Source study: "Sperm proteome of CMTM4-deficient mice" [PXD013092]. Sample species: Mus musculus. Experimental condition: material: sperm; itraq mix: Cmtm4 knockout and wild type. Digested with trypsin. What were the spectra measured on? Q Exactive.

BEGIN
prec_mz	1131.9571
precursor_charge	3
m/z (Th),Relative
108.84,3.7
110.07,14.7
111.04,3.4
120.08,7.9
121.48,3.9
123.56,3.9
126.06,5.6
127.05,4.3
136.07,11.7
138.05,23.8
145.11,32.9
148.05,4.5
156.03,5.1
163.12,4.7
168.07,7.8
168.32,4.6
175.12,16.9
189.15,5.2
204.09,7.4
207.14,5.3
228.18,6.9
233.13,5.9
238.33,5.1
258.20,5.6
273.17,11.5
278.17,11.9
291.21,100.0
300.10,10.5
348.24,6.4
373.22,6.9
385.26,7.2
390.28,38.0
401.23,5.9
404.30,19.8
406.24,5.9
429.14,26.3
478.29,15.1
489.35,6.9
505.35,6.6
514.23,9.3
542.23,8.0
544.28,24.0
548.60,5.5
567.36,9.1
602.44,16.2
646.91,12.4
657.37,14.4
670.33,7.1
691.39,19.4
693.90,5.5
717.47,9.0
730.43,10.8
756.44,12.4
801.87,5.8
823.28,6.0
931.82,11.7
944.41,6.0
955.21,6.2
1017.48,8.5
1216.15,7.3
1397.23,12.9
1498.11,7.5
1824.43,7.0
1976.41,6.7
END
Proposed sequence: (itraq4)-IDGNLVIRPYTPVSSDDDK(itraq4)GFVDLVVK(itraq4)
Confidence in the match: secure, 99%
Also possible: none
Modified residues: an iTRAQ 4-plex tag on the N-terminus, an iTRAQ 4-plex tag on K19 and an iTRAQ 4-plex tag on K27; Explained intensity: 43%; Backbone bonds with an ion: 13 of 26; Protein: NADH-cytochrome b5 reductase 3 (Cyb5r3, Q9DCN2); Residues: 85-111; Organism: Mus musculus; Order taken from the database: G3-N4, I7-T11, P12-D18, K19-G20, F21-V22
Ions assigned: 120.08 F immonium | 136.07 Y immonium | 145.11 intact tag | 258.20 b1 | 291.21 y1 | 373.22 b2 | 390.28 y2 | 489.35 y3 | 544.28 b4 | 602.44 y4 | 646.91 y9^2 | 657.37 b5 | 693.90 b11^2 | 717.47 y5 | 756.44 b6 | 1216.15 b20^2